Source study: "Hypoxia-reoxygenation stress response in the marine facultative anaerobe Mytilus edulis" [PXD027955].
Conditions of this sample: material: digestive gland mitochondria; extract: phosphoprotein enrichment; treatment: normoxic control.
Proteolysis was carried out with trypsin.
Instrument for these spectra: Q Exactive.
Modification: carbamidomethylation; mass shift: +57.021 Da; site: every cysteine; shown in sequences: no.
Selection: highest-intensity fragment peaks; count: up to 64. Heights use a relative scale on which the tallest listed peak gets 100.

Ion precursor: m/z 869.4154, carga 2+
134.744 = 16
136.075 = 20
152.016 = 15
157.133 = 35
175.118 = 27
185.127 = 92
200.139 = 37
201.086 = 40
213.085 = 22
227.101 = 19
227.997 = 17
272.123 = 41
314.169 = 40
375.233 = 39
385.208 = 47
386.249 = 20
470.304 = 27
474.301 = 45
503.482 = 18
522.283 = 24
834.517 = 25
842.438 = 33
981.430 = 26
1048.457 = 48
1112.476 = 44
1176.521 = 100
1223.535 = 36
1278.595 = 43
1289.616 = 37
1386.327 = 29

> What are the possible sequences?
* LAEALQDNM(+15.99)M(+15.99)DVTVR (99%)

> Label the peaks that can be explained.
157.133: a2, 175.118: y1, 185.127: b2, 272.123: internal AEA, 314.169: b3, 375.233: y3, 385.208: b4, 474.301: y4, 1176.521: y10-64, 1289.616: y11-64

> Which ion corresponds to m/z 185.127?
The ion b2 gives the peak at m/z 185.127; it corresponds to the first 2 residues (LA), charge 1+.

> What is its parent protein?
PCME (MEDL_7284, A0A8S3QC97), residues 485 to 499.

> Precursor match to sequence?
Expected m/z 869.4109; deviation +5.1 ppm.

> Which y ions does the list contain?
y1, y3 and y4.